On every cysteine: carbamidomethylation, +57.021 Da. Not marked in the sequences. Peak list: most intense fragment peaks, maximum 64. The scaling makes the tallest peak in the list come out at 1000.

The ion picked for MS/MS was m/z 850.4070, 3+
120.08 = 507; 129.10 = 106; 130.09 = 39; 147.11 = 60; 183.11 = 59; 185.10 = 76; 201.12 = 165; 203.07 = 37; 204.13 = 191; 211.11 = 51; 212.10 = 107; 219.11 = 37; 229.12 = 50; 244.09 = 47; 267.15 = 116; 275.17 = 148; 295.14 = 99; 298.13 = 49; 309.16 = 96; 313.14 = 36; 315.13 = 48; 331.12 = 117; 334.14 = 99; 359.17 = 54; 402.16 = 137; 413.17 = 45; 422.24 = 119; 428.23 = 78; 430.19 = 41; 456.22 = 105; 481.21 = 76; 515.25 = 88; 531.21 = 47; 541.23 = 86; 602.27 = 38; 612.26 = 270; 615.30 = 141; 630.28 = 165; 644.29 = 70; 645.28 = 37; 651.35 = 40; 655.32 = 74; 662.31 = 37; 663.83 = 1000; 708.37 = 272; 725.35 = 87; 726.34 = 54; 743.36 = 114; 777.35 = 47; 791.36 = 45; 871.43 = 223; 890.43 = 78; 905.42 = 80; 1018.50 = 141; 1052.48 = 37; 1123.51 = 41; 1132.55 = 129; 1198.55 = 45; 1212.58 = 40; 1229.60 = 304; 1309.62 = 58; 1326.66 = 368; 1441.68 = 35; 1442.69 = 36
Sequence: EVSDQAIFFADPPNFYGTQFAGK
Estimated confidence: confident, 99%
Elemental formula: C119H165N27O36; Calculated mass: 2548.1911 Da; Mass error: +3.2 ppm; Explained intensity: 88%; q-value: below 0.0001; Taxon: Brucella abortus; Observed mass: 2548.199 Da; Stretches of unproven order: E1-V2, S3-A6, F9-A10, T18-Q19
Peak annotations:
| m/z | ion |
|---|---|
| 663.83 | y12++ |
| 120.08 | imm. F |
| 1326.66 | y12 |
| 1229.60 | y11 |
| 708.37 | y7 |
| 612.26 | b6-H2O |
| 871.43 | y8 |
| 204.13 | y2 |
| 201.12 | a2 |
| 630.28 | b6 |
| 275.17 | y3 |
| 1018.50 | y9 |
| 615.30 | y11++ |
| 402.16 | int. SDQA |
| 1132.55 | y10 |
| 422.24 | y4 |
| 331.12 | int. SDQ |
| 267.15 | int. FF-CO |
| 743.36 | b7 |
| 212.10 | int. PN |
| 129.10 | y1-H2O |
| 456.22 | int. PPNF |
| 334.14 | int. FAD |
| 295.14 | int. FF |
| 309.16 | int. PPN |
| 725.35 | b7-H2O |
| 541.23 | b5-H2O |
| 890.43 | b8 |
| 481.21 | int. FFAD |
| 655.32 | y12-NH3++ |
| 147.11 | y1 |
| 1309.62 | y12-NH3 |
| 726.34 | b7-NH3 |
| 359.17 | int. PNF |
| 211.11 | b2-H2O |
| 229.12 | b2 |
| 315.13 | int. DQA |
| 244.09 | int. DQ |
| 413.17 | b4-H2O |
| 430.19 | int. VSDQ |
| 651.35 | y6 |
| 1212.58 | y11-NH3 |
| 130.09 | y1-NH3 |
| 203.07 | int. SD |
| 219.11 | int. FA |
| 1442.69 | y13 isotope |
| 1441.68 | y13 |

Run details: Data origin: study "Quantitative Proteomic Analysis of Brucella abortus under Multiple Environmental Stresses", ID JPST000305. The sample analysed here came from Brucella abortus. Brucella abortus was exposed for 3 h to seven single stresses (serum, nutrient starvation, acid/heat/salt/osmotic, peroxide/nitric oxide, oxygen deficiency, iron limitation, polymyxin B) and a combined multi-stress, then compared with a control grown in tryptic soy broth. Label-free proteomics quantified the proteome changes, with two biological and two technical replicates per condition. Sample details: strain: 104-M; material: cells. Digested with trypsin. The peptides were measured on Q Exactive.